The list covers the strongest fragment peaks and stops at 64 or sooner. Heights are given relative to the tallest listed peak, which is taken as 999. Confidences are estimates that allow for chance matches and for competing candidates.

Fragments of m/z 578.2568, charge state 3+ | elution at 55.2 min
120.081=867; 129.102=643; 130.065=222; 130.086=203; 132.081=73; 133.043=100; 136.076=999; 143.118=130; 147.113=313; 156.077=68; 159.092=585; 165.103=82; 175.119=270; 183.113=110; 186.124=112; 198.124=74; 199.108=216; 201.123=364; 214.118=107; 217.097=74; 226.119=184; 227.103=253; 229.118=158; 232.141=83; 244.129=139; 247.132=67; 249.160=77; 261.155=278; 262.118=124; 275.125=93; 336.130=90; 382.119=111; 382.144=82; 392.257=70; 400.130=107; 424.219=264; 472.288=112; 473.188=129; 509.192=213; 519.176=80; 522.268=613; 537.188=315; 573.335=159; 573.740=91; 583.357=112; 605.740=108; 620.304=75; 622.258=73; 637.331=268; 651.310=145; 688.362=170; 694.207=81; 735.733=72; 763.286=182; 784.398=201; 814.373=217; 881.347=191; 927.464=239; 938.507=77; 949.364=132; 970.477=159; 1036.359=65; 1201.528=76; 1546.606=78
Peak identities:
147.113  y1
261.155  y2
424.219  y3
637.331  y5
784.398  y6
970.477  y7
400.130  b3
537.188  b4
763.286  b6
382.144  b6²⁺
949.364  b7
605.740  b9²⁺
129.102  y1-H2O
130.086  y1-NH3
244.129  y2-NH3
620.304  y5-NH3
336.130  b3-CH4SO
382.119  b3-H2O
473.188  b4-CH4SO
519.176  b4-H2O
509.192  a4
186.124  int NV-CO
199.108  int PE-CO
214.118  int NV
227.103  int PE
247.132  int HH-CO
262.118  int FN
275.125  int HH
120.081  Imm-F
136.076  Imm-Y
159.092  Imm-W
Peptide matches: {"M[Oxidation]DHHPEWFNVYNK": "very strong, 99%"}
Modifications: oxidation on M1 | Elemental formula: C79H105N21O22S | Theoretical neutral mass: 1731.7464 Da | Precursor mass error: +1.3 ppm | Explained intensity: 61% | Bond coverage: 9 of 12 | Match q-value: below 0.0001 | Protein match: Pterin-4-alpha-carbinolamine dehydratase (pcbd1, A0A8C4E9V4) | Observed mass: 1731.749 Da | Order taken from the database: M1-H3, P5-E6

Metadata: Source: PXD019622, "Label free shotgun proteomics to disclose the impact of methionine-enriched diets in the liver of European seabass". Taxon: Dicentrarchus labrax. Sample details: material: liver; time: 85 days of feeding. Digestion was done with trypsin. Mass spectrometer used: Q Exactive.